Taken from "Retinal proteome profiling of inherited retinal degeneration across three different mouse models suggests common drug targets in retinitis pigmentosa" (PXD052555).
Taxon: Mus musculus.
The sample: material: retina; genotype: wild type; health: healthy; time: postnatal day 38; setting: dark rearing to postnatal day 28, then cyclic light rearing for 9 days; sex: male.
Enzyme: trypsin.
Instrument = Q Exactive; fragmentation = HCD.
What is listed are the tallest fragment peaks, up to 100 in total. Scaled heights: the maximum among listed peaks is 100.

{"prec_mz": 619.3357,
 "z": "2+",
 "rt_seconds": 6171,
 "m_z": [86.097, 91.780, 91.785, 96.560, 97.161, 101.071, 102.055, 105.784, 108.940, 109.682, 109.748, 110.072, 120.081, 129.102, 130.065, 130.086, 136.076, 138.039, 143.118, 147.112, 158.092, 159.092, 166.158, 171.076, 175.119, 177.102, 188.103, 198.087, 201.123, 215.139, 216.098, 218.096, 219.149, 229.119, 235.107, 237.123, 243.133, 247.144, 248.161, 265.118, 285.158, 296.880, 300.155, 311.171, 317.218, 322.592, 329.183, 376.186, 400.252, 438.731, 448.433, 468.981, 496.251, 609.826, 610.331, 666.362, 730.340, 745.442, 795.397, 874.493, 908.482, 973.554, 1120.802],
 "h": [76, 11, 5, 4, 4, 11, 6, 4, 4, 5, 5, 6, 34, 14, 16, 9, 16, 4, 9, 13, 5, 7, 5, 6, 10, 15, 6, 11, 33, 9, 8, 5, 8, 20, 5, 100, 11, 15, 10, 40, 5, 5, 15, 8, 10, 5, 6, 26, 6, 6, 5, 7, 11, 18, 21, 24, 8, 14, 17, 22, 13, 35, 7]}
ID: TYVESVLEGIK
P(correct): 65%
Competing matches: QSILEGLSFSR at M+1 35%
More than one peptide fits the precursor and some of the fragments.
Identified fragments under the best match:
* 147.112 = y1 +K
* 317.218 = y3 +GI
* 745.442 = y7
* 874.493 = y8 +E
* 973.554 = y9 +V
* 265.118 = b2 +TY
* 129.102 = y1-H2O
* 130.086 = y1-NH3
* 237.123 = a2
* 610.331 = prec-H2O++
* 201.123 = internal VE-CO
* 215.139 = internal LE-CO
* 229.119 = internal VE
* 243.133 = internal LE
* 300.155 = internal LEG
* 86.097 = imm L/I
* 102.055 = imm E
* 136.076 = imm Y